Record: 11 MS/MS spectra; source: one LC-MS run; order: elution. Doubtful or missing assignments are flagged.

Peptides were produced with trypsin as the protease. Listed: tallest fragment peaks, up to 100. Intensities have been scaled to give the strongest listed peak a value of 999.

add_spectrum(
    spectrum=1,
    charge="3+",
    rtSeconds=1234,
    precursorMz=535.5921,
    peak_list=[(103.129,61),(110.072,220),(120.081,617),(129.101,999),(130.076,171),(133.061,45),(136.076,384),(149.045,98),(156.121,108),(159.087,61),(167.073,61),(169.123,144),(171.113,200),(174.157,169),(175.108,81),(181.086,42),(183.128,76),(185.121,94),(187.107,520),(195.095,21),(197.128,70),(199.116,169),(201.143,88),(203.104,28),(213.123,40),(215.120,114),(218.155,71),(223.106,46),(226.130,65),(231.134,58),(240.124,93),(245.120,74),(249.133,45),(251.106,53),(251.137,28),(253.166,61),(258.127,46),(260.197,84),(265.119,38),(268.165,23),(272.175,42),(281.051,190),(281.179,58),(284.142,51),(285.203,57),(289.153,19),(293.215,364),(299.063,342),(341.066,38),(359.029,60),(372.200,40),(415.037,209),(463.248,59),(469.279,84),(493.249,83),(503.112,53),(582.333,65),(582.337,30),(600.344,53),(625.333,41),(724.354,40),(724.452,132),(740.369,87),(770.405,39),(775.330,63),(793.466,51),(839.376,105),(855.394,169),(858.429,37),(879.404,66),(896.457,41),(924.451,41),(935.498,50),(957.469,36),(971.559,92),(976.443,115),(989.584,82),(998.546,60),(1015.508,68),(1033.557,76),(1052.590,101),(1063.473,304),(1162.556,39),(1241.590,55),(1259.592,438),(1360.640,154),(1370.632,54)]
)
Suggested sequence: FPTPVSHN[Deamidated]DDLYAK, 98%
Peak assignments: Imm-H 110.072; Imm-F 120.081; Imm-Y 136.076; y6 724.354; y7 839.376; y8 976.443; y9 1063.473; y10 1162.556; y11-H2O 1241.590; y11 1259.592; y12 1360.640

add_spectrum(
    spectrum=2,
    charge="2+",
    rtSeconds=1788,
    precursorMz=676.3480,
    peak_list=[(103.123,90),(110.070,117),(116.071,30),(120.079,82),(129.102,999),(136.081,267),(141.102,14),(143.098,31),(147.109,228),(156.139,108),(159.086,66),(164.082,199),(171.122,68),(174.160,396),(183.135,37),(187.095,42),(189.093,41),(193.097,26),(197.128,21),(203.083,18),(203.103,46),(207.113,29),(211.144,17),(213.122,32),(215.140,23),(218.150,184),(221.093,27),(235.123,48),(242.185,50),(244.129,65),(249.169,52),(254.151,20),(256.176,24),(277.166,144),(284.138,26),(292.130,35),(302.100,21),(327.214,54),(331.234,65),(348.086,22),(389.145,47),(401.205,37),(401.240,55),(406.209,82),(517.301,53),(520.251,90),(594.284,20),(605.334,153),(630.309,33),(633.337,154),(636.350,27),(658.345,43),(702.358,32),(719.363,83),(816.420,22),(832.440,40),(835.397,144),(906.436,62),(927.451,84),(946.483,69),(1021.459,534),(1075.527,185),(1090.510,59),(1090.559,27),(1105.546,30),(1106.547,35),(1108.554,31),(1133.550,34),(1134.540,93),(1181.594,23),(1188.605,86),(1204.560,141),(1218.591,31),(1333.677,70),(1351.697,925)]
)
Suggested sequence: [Delta:H(2)C(2)]-HLENISDADIAK, 90%
Peak assignments: Imm-H 110.070; y1-H2O 129.102; b1 164.082; y2 218.150; a2 249.169; b2 277.166; int. DAD 302.100; y3 331.234; b3 406.209; y5 517.301; b4 520.251; b11-H2O++ 594.284; b5 633.337; b6-H2O 702.358; y7 719.363; y8 832.440; b7 835.397; b8 906.436; y9 946.483; b9 1021.459; y10 1075.527; a10 1106.547; b10 1134.540; y11 1188.605

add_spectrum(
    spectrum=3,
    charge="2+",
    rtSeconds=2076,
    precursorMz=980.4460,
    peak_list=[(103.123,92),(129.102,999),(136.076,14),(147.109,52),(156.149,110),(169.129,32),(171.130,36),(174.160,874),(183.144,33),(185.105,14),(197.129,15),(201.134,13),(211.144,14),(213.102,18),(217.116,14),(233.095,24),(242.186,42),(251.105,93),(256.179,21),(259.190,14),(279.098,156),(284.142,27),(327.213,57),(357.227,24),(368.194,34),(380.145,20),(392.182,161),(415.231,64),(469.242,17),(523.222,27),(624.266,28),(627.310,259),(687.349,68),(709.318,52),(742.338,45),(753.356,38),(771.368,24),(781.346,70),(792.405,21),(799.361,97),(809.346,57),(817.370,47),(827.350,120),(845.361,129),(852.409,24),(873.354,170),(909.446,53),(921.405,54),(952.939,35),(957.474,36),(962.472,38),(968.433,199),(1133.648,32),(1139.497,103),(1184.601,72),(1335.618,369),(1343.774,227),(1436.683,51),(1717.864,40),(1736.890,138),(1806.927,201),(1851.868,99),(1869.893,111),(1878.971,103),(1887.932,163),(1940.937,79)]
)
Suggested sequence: DYIMTPVGNPEDPDGPNK isolated at M+1, 99%
Peak assignments: y1-H2O 129.102; Imm-Y 136.076; a2 251.105; b2 279.098; int. PVGN 368.194; b3 392.182; y4 415.231; b4 523.222; b5 624.266; y6 627.310; y7 742.338; y9 968.433; y11 1139.497; y13 1335.618

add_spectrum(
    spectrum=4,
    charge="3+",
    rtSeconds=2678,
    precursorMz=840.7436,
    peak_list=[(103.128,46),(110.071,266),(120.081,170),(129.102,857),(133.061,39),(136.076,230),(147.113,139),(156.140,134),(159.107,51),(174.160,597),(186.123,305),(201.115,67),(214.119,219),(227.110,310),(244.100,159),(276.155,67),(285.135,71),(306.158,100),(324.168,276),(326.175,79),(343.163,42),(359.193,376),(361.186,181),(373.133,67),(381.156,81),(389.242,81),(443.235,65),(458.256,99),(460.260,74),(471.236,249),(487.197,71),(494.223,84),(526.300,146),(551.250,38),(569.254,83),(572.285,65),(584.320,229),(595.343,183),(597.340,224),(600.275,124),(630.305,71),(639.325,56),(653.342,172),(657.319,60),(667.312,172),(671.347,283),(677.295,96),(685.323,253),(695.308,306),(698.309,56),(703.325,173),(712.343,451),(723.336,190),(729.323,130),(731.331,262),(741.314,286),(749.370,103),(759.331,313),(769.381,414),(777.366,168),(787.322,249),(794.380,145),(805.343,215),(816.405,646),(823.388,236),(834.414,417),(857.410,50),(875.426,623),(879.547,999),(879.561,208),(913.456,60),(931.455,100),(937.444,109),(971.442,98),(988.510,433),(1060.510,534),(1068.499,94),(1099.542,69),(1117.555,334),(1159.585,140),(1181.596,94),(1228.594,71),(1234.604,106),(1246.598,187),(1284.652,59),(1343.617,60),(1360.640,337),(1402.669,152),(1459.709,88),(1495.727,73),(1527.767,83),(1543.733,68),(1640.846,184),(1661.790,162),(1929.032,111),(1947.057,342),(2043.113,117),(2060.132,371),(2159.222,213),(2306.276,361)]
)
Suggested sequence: SVHFLSYPEVNEELYDAHIEK isolated at M+1, 99%
Peak assignments: Imm-H 110.071; Imm-F 120.081; y1-H2O 129.102; Imm-Y 136.076; y1 147.113; y2 276.155; b3-H2O 306.158; b3 324.168; int. EVN 343.163; y3 389.242; b4 471.236; int. YDAH 487.197; y4 526.300; int. PEVNE 569.254; b5 584.320; y5 597.340; b6-H2O 653.342; b6 671.347; b7-H2O 816.405; b7 834.414; y7-H2O 857.410; y7 875.426; b8-H2O 913.456; y8 988.510; b9 1060.510; y9-H2O 1099.542; y9 1117.555; b10 1159.585; y10-H2O 1228.594; y10 1246.598; y11-NH3 1343.617; y11 1360.640; b12 1402.669; y12 1459.709

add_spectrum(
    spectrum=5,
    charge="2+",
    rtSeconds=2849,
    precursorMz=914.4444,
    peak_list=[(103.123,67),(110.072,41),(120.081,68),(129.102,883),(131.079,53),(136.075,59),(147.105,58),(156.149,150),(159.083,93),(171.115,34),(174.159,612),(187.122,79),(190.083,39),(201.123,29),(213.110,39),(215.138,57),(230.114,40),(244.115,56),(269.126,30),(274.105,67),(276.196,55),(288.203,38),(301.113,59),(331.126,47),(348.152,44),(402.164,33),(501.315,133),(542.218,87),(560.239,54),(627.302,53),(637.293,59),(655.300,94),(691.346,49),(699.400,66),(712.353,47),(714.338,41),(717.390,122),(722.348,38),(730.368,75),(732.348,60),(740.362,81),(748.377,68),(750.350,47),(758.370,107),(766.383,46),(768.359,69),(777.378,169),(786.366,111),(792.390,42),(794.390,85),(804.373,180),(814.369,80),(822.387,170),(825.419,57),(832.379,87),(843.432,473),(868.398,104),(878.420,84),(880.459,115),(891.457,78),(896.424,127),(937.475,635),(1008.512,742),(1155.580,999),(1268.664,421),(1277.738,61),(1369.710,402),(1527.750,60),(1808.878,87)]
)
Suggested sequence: SADGQTLFAGYTDNVIR, 99%
Peak assignments: Imm-F 120.081; a2 131.079; Imm-Y 136.075; int. TL 215.138; int. QT 230.114; b3 274.105; y2 288.203; int. DGQ 301.113; b4 331.126; int. DGQT 402.164; y4 501.315; b6-H2O 542.218; b7-H2O 655.300; y6 717.390; y7 880.459; y8 937.475; y9 1008.512; y10 1155.580; y11 1268.664; y12 1369.710

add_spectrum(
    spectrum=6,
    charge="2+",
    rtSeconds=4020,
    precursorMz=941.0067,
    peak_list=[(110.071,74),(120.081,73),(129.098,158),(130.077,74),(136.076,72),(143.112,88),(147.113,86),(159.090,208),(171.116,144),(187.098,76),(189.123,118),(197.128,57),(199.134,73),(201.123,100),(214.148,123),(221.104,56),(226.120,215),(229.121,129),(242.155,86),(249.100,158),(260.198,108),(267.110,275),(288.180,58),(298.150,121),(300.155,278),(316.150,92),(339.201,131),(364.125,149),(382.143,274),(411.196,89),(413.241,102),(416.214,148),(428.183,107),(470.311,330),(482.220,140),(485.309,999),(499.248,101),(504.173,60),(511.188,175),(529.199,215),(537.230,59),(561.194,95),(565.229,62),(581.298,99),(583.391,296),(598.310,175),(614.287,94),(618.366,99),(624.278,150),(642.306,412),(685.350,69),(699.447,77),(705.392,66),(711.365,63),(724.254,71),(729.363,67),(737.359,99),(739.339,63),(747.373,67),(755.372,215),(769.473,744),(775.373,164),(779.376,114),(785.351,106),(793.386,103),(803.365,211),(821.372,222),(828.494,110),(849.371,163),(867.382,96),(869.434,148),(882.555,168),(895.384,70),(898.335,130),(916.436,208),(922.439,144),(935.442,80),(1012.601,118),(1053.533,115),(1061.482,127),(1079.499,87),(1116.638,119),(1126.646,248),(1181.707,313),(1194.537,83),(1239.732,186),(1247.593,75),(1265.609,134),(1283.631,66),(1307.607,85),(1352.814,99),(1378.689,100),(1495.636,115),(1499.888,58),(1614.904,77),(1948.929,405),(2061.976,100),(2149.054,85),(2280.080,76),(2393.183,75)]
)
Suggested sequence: ESEFLFNAIETIPQIK isolated at M+2, 55%
Peak assignments: Imm-F 120.081; y1 147.113; y2 260.198; y4 485.309; y6 699.447; y7 828.494; b7-H2O 849.371; b7 867.382; y9 1012.601; y10 1126.646

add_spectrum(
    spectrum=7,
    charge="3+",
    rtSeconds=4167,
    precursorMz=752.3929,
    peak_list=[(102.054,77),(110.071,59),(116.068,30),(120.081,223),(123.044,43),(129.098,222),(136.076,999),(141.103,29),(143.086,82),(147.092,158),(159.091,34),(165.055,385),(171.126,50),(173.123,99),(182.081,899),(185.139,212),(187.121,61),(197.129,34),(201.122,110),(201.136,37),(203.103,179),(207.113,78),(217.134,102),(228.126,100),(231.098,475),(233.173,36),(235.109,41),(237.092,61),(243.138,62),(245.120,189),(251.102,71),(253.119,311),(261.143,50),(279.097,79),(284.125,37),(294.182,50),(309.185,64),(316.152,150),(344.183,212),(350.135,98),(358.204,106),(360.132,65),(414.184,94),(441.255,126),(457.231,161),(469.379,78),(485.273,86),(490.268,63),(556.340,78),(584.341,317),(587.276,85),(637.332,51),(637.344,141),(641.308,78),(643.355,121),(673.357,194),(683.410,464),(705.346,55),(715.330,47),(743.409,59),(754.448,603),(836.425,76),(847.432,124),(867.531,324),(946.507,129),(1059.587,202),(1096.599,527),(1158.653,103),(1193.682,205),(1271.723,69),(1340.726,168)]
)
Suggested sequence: KNIEVVAINDPFITVDYAAY, 90%
Peak assignments: Imm-E 102.054; Imm-F 120.081; Imm-Y 136.076; y1 182.081; int. TV 201.122; y2-H2O 235.109; b4++ 243.138; int. DY-CO 251.102; y2 253.119; int. DY 279.097; int. TVD 316.152; int. DYA 350.135; b4 485.273; b5 584.341; int. PFITVD 673.357; b6 683.410; b7 754.448; b8 867.531; b10 1096.599; b12 1340.726

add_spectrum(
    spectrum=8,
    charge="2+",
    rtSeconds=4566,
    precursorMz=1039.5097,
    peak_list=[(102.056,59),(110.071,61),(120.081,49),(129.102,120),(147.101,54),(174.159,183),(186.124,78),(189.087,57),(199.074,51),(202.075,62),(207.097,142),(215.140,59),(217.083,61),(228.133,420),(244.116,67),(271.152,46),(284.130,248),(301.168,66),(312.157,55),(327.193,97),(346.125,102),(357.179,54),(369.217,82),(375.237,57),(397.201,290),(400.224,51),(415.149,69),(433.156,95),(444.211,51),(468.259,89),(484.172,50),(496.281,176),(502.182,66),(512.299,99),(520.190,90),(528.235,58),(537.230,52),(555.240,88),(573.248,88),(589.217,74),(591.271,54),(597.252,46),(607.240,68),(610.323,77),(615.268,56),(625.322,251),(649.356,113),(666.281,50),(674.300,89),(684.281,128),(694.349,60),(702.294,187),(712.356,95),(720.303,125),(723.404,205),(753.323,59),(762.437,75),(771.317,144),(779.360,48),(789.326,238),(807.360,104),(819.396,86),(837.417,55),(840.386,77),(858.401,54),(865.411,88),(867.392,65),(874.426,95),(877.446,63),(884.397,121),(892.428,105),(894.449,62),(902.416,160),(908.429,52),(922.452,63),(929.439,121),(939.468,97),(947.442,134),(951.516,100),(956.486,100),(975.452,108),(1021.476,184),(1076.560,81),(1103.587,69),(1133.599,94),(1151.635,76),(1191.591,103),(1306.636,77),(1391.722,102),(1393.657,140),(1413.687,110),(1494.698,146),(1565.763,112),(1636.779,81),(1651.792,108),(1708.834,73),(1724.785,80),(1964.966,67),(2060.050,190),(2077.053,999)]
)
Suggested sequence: IGTGLAATSDDAQDIHHSIR, 90%
Peak assignments: Imm-H 110.071; y3 375.237; y4 512.299; y5 649.356; y6 762.437; y9 1076.560; y10 1191.591; y11 1306.636; y12 1393.657; y13 1494.698; y14 1565.763; y15 1636.779; y19 1964.966

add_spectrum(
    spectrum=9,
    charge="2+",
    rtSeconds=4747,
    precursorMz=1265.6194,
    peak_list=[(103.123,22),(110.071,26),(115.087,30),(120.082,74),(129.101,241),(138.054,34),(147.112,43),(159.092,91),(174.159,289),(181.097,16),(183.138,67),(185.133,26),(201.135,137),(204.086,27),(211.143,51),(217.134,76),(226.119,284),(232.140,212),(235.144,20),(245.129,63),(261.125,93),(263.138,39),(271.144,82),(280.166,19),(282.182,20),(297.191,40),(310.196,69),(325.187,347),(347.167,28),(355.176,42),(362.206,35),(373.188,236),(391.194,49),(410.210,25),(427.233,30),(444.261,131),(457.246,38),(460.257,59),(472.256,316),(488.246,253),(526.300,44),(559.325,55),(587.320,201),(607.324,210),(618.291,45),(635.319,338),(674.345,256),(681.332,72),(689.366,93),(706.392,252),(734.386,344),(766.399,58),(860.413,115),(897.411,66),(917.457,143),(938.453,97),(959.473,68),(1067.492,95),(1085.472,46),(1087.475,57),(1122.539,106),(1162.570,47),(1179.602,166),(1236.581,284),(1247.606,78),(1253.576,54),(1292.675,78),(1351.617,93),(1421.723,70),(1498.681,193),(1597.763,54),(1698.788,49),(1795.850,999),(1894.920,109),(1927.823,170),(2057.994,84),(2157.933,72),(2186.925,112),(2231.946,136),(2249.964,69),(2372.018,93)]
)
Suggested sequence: FPQVYVPTVFDNYVADVEVDGR isolated at M+1, 99%
Peak assignments: Imm-F 120.082; a2 217.134; int. PQ 226.119; y2 232.140; int. VY-CO 235.144; b2 245.129; int. VY 263.138; int. PQV 325.187; y3 347.167; b3-H2O 355.176; int. VYV 362.206; b3 373.188; int. QVY 391.194; a4 444.261; b4 472.256; int. PQVYV 587.320; a5 607.324; b5-NH3 618.291; b5 635.319; y6 674.345; a6 706.392; b6 734.386; y8 860.413; y9 959.473; y10 1122.539; y11 1236.581; y12 1351.617; y13 1498.681; y14 1597.763; y15 1698.788; y16 1795.850; y17 1894.920; y18 2057.994

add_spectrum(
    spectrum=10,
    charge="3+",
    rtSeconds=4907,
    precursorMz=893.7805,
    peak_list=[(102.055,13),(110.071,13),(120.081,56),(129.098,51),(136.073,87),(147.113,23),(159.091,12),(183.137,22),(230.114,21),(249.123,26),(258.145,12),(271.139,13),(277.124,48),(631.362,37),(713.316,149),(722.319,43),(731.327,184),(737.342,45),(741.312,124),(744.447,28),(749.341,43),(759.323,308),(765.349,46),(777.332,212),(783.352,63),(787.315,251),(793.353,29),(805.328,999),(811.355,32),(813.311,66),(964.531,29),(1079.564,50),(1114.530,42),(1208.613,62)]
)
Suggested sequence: FEVGVFTGNYVTGVEDGYLLELEK isolated at M+1, 90%
Peak assignments: Imm-E 102.055; Imm-F 120.081; Imm-Y 136.073; y1 147.113; a2 249.123; y2-H2O 258.145; y5 631.362; y6 744.447; y8 964.531; y9 1079.564; b10 1114.530; y10 1208.613

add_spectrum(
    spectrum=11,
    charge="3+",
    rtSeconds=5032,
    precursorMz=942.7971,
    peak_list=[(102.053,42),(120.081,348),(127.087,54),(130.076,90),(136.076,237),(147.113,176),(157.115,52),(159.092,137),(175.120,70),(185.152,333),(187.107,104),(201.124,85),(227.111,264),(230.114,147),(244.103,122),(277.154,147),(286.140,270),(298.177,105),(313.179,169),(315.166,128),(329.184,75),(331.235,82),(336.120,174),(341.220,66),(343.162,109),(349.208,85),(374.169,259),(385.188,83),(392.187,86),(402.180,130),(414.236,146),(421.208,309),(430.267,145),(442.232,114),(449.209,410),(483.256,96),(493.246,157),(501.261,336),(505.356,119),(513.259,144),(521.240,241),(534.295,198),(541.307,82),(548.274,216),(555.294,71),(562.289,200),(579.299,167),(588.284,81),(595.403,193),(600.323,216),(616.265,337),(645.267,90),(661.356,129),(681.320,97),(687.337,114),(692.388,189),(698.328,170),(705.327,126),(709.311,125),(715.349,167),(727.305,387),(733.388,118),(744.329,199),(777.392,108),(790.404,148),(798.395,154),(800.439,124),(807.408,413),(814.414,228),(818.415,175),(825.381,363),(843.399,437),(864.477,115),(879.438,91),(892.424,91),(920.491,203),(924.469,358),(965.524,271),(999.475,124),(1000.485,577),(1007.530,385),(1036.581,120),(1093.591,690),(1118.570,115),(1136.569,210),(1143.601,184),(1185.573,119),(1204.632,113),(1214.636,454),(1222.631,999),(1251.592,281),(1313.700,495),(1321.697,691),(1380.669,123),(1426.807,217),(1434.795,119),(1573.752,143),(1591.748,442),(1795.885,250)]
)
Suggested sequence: LVPEFFPSIFGPNEDESLDLETTTK isolated at M+1, 85%
Peak assignments: Imm-F 120.081; y1 147.113; y3 349.208; y5 579.299; y6 692.388; b6 733.388; y7 807.408; y8 920.491; y9 1007.530; y10-H2O 1118.570; y10 1136.569; y11 1251.592; b12-H2O 1313.700; y14 1591.748